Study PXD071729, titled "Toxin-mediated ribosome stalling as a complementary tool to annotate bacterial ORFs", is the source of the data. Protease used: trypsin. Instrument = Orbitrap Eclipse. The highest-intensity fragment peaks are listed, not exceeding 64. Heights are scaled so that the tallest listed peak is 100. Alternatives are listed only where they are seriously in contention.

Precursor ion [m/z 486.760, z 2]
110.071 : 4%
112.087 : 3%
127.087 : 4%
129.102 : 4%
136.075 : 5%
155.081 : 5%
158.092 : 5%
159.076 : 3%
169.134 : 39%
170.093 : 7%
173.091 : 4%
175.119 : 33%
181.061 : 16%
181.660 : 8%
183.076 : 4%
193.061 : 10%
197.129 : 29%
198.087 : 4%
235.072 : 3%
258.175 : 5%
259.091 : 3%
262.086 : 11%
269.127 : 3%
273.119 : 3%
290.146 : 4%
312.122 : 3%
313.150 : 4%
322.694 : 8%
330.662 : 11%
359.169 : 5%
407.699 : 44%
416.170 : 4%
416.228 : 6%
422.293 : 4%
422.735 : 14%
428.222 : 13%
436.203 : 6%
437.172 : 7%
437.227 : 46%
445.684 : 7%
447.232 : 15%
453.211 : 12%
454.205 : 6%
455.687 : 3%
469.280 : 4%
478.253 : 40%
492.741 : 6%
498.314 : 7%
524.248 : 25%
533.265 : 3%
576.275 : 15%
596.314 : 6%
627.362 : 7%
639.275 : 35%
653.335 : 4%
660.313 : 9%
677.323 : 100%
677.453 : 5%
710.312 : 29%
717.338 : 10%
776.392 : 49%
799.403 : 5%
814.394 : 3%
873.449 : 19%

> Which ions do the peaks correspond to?
immonium R-NH3	112.087
y1-NH3	158.092
a2	169.134
y1	175.119
b2	197.129
internal-SQG	273.119
y8-H2O²⁺	428.222
y8²⁺	437.227
y4	447.232
y5	576.275
y6	677.323
y7	776.392
y8	873.449

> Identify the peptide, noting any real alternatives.
VPVTESQGR, 0.99
Probable second peptide in the scan: NM[+15.9949]ADAYDR (2+, m/z 486.20): b2 262.086, y2 290.146, y3 453.211, y4 524.248, y5 639.275, y6 710.312